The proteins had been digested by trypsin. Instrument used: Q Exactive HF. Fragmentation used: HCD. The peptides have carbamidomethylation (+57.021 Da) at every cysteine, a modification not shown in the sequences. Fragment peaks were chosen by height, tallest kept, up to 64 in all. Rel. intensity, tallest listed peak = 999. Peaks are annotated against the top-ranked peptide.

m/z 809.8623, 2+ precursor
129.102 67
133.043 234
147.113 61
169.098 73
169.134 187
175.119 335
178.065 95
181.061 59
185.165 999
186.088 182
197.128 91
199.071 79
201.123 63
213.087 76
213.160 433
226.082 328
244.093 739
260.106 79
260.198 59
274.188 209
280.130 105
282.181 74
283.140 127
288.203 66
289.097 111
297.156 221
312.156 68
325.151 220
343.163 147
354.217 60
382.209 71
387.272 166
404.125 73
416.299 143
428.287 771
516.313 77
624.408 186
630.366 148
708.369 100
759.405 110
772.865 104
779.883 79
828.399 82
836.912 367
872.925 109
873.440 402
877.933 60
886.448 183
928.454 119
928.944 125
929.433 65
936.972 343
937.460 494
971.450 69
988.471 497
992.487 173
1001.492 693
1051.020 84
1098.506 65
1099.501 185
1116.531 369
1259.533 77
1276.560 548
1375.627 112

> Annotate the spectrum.
y1 = 175.12 | y2 = 274.19 | y3 = 387.27 | y4 = 516.31 | y6 = 759.41 | y7 = 873.44 | y8 = 988.47 | y9 = 1116.53 | y10 = 1276.56 | y11 = 1375.63 | b2 = 244.09 | b3 = 343.16 | y8-NH3 = 971.45 | y9-NH3 = 1099.50 | y10-NH3 = 1259.53 | b2-H2O = 226.08 | b3-H2O = 325.15 | CQD internal = 404.13 | imm(C(cam)) = 133.04

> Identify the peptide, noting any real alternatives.
ENVCQDNENEIVR [99%]

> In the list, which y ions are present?
y1, y2, y3, y4, y6, y7, y8, y9, y10 and y11.

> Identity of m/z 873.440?
Identity of m/z 873.440: y7 - the last 7 residues (NENEIVR), charge 1+.